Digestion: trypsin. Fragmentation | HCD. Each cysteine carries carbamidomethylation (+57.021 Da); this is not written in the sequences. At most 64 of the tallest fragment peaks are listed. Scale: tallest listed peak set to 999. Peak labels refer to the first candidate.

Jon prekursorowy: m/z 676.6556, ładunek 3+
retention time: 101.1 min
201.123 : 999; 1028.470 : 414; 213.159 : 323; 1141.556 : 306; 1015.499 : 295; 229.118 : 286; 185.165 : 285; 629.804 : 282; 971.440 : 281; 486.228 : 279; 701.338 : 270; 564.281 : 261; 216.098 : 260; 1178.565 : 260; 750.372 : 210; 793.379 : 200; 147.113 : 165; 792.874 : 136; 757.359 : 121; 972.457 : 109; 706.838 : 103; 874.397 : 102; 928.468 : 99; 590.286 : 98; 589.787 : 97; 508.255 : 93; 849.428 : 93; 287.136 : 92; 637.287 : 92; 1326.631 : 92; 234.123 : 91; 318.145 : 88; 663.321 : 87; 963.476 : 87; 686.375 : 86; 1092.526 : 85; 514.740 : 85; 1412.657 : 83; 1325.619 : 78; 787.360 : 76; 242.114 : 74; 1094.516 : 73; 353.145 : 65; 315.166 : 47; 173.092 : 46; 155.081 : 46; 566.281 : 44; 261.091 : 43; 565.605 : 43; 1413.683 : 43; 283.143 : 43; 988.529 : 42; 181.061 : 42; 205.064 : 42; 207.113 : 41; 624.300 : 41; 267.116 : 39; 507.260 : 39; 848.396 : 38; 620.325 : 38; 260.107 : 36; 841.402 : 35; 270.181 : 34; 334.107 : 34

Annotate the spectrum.
y1 = 147.113; int AT-H2O = 155.081; int AT = 173.092; a2 = 201.123; int SQ = 216.098; b2 = 229.118; int CV = 260.107; int SQA = 287.136; int SNL = 315.166; y4 = 507.260; y9++ = 508.255; y5 = 564.281; y10++ = 589.787; y10++ 13C = 590.286; y11++ = 663.321; y6 = 701.338; y12++ = 706.838; y13++ = 757.359; y14++ = 792.874; y14++ 13C = 793.379; y15-NH3++ = 848.396; y8 = 928.468; y9 = 1015.499; y10 = 1178.565; y11 = 1325.619; y11 13C = 1326.631; y12 = 1412.657

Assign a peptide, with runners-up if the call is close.
DLSQATSFYSNLHGTCVK (0.99)
Apparently also in the isolation window: VLLGPSYNFESK (2+), giving b2 = 213.159; y5 = 624.300; y6 = 787.360; y7 = 874.397; y9 = 1028.470; y10 = 1141.556